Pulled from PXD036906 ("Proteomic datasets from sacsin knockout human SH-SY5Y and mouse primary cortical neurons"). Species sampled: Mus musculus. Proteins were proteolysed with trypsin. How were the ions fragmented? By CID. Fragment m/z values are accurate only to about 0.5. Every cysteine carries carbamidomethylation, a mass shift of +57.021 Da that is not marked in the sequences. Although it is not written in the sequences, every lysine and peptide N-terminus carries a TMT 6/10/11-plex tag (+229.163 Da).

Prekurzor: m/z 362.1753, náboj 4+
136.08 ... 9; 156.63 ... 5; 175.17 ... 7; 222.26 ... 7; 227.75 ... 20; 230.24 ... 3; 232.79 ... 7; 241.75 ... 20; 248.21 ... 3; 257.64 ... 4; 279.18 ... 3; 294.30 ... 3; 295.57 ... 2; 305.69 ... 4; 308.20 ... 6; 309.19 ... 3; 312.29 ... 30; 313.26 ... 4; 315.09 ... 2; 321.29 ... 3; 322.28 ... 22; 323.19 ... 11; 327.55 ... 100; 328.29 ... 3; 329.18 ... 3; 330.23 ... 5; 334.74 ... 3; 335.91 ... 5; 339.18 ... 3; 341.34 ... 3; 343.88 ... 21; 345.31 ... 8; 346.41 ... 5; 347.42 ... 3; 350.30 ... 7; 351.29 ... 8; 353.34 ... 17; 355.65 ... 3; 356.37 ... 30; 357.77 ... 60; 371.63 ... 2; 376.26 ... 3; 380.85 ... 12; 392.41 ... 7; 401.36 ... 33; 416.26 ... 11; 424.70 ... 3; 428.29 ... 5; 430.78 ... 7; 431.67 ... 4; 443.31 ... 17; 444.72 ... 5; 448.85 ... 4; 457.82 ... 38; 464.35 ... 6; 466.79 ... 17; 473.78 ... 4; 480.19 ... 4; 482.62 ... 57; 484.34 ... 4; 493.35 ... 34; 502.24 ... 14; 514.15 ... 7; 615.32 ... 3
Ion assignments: 136.08: immonium Y; 175.17: y1; 241.75: b2^2; 294.30: y2-18; 308.20: y5^2; 312.29: y2; 322.28: y8^3; 343.88: y6^2; 345.31: b1; 357.77: precursor-18^4; 380.85: b4^2; 401.36: y7^2; 416.26: b5^2; 443.31: y3; 457.82: b6-18^2; 464.35: b2-18; 466.79: b6^2; 482.62: y8^2; 493.35: b7-18^2; 502.24: b7^2; 615.32: y5
Assignment: DHYDATAMHR
Match confidence: 0.99
Elemental formula: C58[13C]4H93N18[15N]O19S
Theoretical neutral mass: 1444.6720 Da
Error: +0.0 ppm
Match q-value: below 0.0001
Protein match: 26S proteasome non-ATPase regulatory subunit 10 (Psmd10, Q9Z2X2)
Residues: 136-145
Protein's organism: Mus musculus